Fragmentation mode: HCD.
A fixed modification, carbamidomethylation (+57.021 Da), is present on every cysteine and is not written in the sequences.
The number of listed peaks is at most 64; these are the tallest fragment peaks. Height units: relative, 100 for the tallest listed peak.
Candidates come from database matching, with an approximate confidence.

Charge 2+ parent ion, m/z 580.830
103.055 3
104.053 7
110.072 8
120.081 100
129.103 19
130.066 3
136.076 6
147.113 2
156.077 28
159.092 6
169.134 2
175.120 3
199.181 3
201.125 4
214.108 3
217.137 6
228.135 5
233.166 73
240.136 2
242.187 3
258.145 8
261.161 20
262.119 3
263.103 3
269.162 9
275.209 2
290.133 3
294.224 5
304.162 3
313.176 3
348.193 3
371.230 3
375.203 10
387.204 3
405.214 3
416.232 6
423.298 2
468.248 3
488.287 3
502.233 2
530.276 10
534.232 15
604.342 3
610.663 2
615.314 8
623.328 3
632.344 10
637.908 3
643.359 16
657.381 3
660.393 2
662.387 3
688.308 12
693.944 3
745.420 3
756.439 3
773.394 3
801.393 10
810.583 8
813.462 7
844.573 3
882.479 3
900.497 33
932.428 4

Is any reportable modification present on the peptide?
No, there is none to report.

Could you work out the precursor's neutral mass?
Mass (neutral) 1159.645 Da, computed as (m/z − 1.00728) × 2.

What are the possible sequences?
FLSGIINFIH (confidence 99%)

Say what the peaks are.
110.07 -> immonium H | 120.08 -> immonium F | 156.08 -> y1 | 201.13 -> internal LS | 228.14 -> internal IN | 233.17 -> a2 | 240.14 -> internal LSG-H2O | 258.15 -> internal LSG | 261.16 -> b2 | 262.12 -> internal NF | 269.16 -> y2 | 348.19 -> b3 | 371.23 -> internal LSGI | 375.20 -> internal INF | 387.20 -> b4-H2O | 405.21 -> b4 | 416.23 -> y3 | 488.29 -> internal IINF | 530.28 -> y4 | 643.36 -> y5 | 745.42 -> b7 | 756.44 -> y6 | 813.46 -> y7 | 882.48 -> y8-H2O | 900.50 -> y8
Likely interfering peptide: RFDDPGLMLMGFKPLVLLKK (4+, m/z 580.34): 147.11 -> y1 | 275.21 -> y2 | 534.23 -> b4 | 688.31 -> b6 | 801.39 -> b7 | 810.58 -> y7 | 932.43 -> b8